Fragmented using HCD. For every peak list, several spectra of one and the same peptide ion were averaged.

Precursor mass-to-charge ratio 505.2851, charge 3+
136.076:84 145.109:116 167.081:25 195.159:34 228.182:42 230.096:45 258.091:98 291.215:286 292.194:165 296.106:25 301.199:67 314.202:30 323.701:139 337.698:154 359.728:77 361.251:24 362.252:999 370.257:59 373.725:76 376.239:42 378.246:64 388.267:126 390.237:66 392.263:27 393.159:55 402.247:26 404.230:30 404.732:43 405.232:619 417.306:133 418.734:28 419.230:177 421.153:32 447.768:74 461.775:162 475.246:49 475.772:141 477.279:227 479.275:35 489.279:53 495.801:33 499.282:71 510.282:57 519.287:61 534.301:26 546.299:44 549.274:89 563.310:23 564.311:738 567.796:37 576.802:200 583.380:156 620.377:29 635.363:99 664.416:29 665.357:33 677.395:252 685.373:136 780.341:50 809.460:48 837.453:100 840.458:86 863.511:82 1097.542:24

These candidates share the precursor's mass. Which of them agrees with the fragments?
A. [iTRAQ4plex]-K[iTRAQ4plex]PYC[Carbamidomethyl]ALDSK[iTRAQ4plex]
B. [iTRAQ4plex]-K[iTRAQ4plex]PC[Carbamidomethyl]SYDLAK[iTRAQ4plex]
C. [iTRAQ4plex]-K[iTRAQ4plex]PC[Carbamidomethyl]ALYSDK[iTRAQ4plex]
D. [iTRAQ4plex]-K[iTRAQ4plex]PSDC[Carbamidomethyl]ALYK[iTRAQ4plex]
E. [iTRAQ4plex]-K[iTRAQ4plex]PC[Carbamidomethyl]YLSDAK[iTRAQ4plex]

[iTRAQ4plex]-K[iTRAQ4plex]PC[Carbamidomethyl]YLSDAK[iTRAQ4plex], labeled E.

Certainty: secure
Fragment matches:
| m/z | ion |
|---|---|
| 136.076 | Y immonium |
| 145.109 | whole tag |
| 230.096 | internal PC[Carbamidomethyl]-CO |
| 258.091 | internal PC[Carbamidomethyl] |
| 291.215 | y1 |
| 337.698 | b3(2+) |
| 362.252 | y2 |
| 417.306 | b1 |
| 419.230 | b4(2+) |
| 421.153 | internal PC[Carbamidomethyl]Y |
| 475.772 | b5(2+) |
| 477.279 | y3 |
| 499.282 | precursor-H2O(3+) |
| 510.282 | b6-H2O(2+) |
| 519.287 | b6(2+) |
| 546.299 | y4-H2O |
| 549.274 | y8(2+) |
| 564.311 | y4 |
| 567.796 | b7-H2O(2+) |
| 576.802 | b7(2+) |
| 677.395 | y5 |
| 809.460 | a4 |
| 837.453 | b4 |
| 840.458 | y6 |
| 1097.542 | y8 |